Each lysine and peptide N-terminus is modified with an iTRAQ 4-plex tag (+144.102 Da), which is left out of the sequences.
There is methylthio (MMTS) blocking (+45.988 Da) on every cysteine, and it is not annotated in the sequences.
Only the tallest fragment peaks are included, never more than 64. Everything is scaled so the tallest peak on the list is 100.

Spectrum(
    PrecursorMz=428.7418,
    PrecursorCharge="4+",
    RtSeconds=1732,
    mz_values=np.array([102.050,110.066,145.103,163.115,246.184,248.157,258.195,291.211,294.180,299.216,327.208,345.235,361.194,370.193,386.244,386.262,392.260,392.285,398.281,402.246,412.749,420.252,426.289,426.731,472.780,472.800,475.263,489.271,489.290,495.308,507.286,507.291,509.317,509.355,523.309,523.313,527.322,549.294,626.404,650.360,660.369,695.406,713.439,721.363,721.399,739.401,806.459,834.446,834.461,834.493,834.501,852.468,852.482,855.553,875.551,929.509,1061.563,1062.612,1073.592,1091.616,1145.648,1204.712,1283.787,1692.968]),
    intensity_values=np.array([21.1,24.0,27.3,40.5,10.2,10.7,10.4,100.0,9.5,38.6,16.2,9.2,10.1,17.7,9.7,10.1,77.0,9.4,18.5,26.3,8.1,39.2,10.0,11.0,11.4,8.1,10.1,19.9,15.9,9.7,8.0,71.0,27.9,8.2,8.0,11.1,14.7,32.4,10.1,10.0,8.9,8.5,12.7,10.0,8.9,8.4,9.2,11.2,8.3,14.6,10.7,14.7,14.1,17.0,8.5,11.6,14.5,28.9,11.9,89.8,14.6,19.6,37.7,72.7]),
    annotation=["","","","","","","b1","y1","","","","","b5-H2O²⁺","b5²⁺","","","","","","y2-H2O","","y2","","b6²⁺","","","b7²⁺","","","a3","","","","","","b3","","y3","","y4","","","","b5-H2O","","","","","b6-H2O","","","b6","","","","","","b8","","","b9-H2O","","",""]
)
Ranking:
* IQHESIPLTEEK	high
Theoretical neutral mass: 1710.9396 Da | Matched intensity: 28% | Cleavages seen: 9 of 11 | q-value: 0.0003

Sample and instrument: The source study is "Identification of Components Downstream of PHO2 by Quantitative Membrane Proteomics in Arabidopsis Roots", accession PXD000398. Sample source (organism): Arabidopsis thaliana. Root membrane proteins were digested with trypsin, labelled with iTRAQ 4-plex and fractionated by SCX. LC-MS/MS ran on a Waters Q-TOF Premier (replicate 1) or an AB SCIEX TripleTOF 5600 (replicates 2 and 3). The peptides result from digestion with trypsin. Acquired on TripleTOF 5600.